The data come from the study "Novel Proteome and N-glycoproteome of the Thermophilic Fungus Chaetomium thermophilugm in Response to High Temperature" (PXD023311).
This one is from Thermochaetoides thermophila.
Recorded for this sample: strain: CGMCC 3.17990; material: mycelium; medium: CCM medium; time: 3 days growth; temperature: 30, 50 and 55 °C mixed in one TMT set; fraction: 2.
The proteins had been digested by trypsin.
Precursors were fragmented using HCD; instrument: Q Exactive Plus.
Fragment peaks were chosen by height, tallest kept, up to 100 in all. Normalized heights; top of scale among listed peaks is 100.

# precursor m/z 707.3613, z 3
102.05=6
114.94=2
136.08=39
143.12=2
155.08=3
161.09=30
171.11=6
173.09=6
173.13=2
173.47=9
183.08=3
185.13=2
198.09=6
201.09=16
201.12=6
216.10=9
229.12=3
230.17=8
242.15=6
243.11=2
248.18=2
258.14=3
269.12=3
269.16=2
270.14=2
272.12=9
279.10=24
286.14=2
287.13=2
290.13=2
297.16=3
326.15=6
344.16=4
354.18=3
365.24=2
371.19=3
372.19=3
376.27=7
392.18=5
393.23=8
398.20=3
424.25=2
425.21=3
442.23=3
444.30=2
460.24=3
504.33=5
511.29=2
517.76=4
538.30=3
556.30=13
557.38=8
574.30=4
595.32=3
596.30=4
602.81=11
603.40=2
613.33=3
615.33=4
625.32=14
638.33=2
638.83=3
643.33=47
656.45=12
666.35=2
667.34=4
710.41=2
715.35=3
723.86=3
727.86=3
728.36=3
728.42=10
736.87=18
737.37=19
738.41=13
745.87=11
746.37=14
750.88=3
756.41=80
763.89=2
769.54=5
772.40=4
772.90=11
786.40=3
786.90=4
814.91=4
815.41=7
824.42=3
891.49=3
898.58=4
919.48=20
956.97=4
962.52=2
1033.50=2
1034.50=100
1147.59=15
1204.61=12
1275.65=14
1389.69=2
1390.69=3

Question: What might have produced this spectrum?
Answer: (+229.16)-YYSIYDLGANTVGLAEAA
P(correct): 99%

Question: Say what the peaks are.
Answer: y2 at 161.09, y3 at 290.13, b1 at 393.23, b2 at 556.30, b3 at 643.33, b4 at 756.41, b5 at 919.48, b6 at 1034.50, b7 at 1147.59, b8 at 1204.61, b9 at 1275.65, b10 at 1389.69, y3-18 at 272.12, b3-18 at 625.32, b4-18 at 738.41, a1 at 365.24, a3 at 615.33, a4 at 728.42, LG-28 internal at 143.12, LG internal at 171.11, AE-28 internal at 173.09, SI-28 internal at 173.13, AE-18 internal at 183.08, LA internal at 185.13, NT-18 internal at 198.09, AE internal at 201.09, SI internal at 201.12, NT internal at 216.10, DL internal at 229.12, LGA internal at 242.15, GAN internal at 243.11, TVG internal at 258.14, ANT-18 internal at 269.12, YD internal at 279.10, DLG internal at 286.14, ANT internal at 287.13, GANT internal at 344.16, GLAE internal at 371.19, NTVG internal at 372.19, IYD internal at 392.18, immonium E at 102.05, immonium Y at 136.08, tag ion at 230.17, b10+i at 1390.69